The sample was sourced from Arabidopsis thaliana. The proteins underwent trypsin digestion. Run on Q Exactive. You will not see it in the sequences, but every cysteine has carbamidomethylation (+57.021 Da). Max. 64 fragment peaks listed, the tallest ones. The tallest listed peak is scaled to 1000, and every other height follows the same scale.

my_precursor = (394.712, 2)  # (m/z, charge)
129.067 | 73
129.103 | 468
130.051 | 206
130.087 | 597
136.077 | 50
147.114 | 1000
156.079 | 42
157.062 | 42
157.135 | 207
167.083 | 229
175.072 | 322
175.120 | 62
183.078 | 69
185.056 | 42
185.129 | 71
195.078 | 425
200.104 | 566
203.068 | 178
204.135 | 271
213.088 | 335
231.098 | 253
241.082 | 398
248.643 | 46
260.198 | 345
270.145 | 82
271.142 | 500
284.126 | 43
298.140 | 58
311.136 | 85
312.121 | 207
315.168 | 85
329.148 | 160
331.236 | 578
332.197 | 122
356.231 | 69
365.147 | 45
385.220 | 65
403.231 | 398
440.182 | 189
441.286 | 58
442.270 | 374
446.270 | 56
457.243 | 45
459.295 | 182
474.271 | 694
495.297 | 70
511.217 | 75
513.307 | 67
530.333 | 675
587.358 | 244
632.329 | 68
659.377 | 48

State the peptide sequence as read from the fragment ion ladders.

The 2+ precursor ion, m/z 394.712, has neutral mass 787.409 Da.

y series, read from the C-terminus, beginning at water plus a proton (19.018):
y1 147.114: +128.096 = K
y2 260.198: +113.084 = L/I
y3 331.236: +71.038 = A
y4 459.295: +128.059 = Q
y5 530.333: +71.038 = A
y6 659.377: +129.044 = E
From: last y ion; to: whole peptide (MH+); difference: 129.04 = E

Peptide match EEAQAIK; calc. mass 787.408 Da. Note that the steps do not separate L from I.

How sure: 0.99
Explained peaks: {"y1-18": 129.103, "y1-17": 130.087, "y1": 147.114, "internal AI-28": 157.135, "internal AI": 185.129, "internal AQ": 200.104, "a2": 231.098, "b2-18": 241.082, "y2": 260.198, "internal AQA": 271.142, "internal EAQ-18": 311.136, "b3-18": 312.121, "internal EAQ": 329.148, "y3": 331.236, "b4-18": 440.182, "y4-18": 441.286, "y4-17": 442.270, "y4": 459.295, "b5-18": 511.217, "y5-17": 513.307, "y5": 530.333, "y6": 659.377}